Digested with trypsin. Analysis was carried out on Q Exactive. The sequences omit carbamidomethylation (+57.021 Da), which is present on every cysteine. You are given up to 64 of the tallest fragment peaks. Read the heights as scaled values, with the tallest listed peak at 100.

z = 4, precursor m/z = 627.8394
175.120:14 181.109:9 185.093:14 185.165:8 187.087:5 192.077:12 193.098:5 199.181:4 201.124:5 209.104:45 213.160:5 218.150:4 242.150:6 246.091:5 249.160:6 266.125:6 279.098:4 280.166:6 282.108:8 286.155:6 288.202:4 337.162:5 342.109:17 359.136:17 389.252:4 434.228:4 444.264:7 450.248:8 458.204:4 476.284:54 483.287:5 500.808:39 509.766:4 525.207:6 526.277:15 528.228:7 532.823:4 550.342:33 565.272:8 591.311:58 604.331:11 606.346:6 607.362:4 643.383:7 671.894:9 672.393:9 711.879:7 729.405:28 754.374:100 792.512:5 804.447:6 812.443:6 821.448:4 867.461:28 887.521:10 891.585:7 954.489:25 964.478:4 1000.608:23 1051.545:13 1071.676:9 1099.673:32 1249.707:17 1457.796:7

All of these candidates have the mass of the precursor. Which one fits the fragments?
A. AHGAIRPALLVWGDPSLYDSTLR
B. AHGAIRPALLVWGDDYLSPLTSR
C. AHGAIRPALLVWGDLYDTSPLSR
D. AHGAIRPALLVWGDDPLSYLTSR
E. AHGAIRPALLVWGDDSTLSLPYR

The answer is A.

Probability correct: 99%
Annotated peaks: 175.120 [y1], 181.109 [a2], 185.093 [int PS], 185.165 [int LV-CO], 201.124 [int SL], 209.104 [b2], 213.160 [int LV], 242.150 [int GAI], 266.125 [b3], 279.098 [int YD], 286.155 [int VW], 288.202 [y2], 337.162 [b4], 359.136 [int WGD], 389.252 [y3], 434.228 [y7^2+], 444.264 [b9^2+], 450.248 [b5], 458.204 [int VWGD], 476.284 [y4], 500.808 [b10^2+], 526.277 [y9^2+], 550.342 [b11^2+], 591.311 [y5], 606.346 [b6], 643.383 [b12^2+], 671.894 [b13^2+], 672.393 [b13^2+ iso1], 729.405 [b14^2+], 754.374 [y6], 812.443 [b16-H2O^2+], 821.448 [b16^2+], 867.461 [y7], 887.521 [b9], 954.489 [y8], 1000.608 [b10], 1051.545 [y9], 1071.676 [a11], 1099.673 [b11], 1457.796 [b14]